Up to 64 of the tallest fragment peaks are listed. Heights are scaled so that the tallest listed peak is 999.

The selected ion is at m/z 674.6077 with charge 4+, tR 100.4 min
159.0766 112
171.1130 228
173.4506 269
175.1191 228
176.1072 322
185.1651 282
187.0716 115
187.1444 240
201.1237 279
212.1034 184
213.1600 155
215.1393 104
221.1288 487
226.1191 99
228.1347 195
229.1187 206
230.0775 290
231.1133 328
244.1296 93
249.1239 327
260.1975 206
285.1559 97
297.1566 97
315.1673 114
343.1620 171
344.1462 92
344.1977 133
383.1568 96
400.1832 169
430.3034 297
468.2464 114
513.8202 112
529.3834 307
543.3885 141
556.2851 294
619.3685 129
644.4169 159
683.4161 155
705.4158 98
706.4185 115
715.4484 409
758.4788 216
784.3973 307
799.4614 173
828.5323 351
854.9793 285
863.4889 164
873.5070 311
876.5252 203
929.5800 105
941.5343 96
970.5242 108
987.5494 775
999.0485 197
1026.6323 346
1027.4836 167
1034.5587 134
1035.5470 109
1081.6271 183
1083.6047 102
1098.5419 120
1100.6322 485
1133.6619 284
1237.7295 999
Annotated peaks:
m/z 171.11: b2
m/z 175.12: y1
m/z 285.16: b3
m/z 343.16: internal-LND
m/z 344.15: internal-DLD
m/z 383.16: b4-NH3
m/z 400.18: b4
m/z 513.82: y9++
m/z 529.38: y4
m/z 619.37: y11++
m/z 644.42: y5
m/z 683.42: y12++
m/z 715.45: y6
m/z 799.46: y14++
m/z 828.53: y7
m/z 854.98: y15-NH3++
m/z 863.49: y15++
m/z 929.58: y8
m/z 941.53: y17++
m/z 999.05: y18++
m/z 1026.63: y9
m/z 1034.56: y19++
m/z 1237.73: y11
Hits:
* GLNDLDADGVQTMKPNPTLADLLKR (high, 99%)
Chemical formula: C115H195N33O39S
Mass error: +0.2 ppm
Cleavages seen: 17 of 24
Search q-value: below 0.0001
Protein match: Fructose-bisphosphate aldolase class 1 (fda, Q8RGH3)
Protein positions: 105-129
Protein's organism: Fusobacterium nucleatum
Stretches of unproven order: G1-L2, L5-D6, G9-V10, T12-M13, P15-N16, L22-K24
Likely co-fragmented peptide: FTLNDNTLGLLK/2 at m/z 674.88, with b2 249.12, y2 260.20, y4 430.30, y5 543.39, y7 758.48, y8 873.51, y9 987.55, y10 1100.63

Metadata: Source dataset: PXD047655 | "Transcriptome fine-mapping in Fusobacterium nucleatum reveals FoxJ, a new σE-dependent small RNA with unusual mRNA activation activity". Sample: Fusobacterium nucleatum subsp. nucleatum ATCC 23726. Conditions of this sample: strain: ATCC 23726; material: cells; genome: NZ_CP028109.1. Proteolysis: trypsin. The fragmentation method was HCD, and the measurements were made on Orbitrap Fusion.